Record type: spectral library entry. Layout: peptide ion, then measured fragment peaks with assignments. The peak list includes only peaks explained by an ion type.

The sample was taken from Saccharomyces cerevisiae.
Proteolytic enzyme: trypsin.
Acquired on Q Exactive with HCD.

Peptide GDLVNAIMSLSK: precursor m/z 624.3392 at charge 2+
129.102[0.11] "y1-H2O"
147.113[0.09] "y1"
234.145[0.16] "y2"
286.139[0.69] "b3"
299.172[0.09] "int NAI"
434.261[0.11] "y4"
565.301[0.40] "y5"
678.386[0.30] "y6"
749.422[0.15] "y7"
863.463[1.00] "y8"
962.533[0.14] "y9"
Estimated probability: 99%

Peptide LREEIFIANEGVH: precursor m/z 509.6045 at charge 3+
110.072[0.29] "immonium H"
120.081[1.00] "immonium F"
156.077[0.99] "y1"
215.139[0.14] "int EI-CO"
243.133[0.09] "int EI"
244.093[0.16] "int NE"
255.145[0.09] "y2"
301.114[0.09] "int NEG"
312.166[0.18] "y3"
423.198[0.08] "y4-H2O"
441.210[0.09] "y4"
528.277[0.54] "b4"
555.251[0.24] "y5"
613.368[0.11] "a5"
626.288[0.48] "y6"
641.361[0.70] "b5"
739.371[0.12] "y7"
760.435[0.32] "a6"
788.429[0.95] "b6"
873.523[0.08] "a7"
901.517[0.10] "b7"
Estimated probability: 99%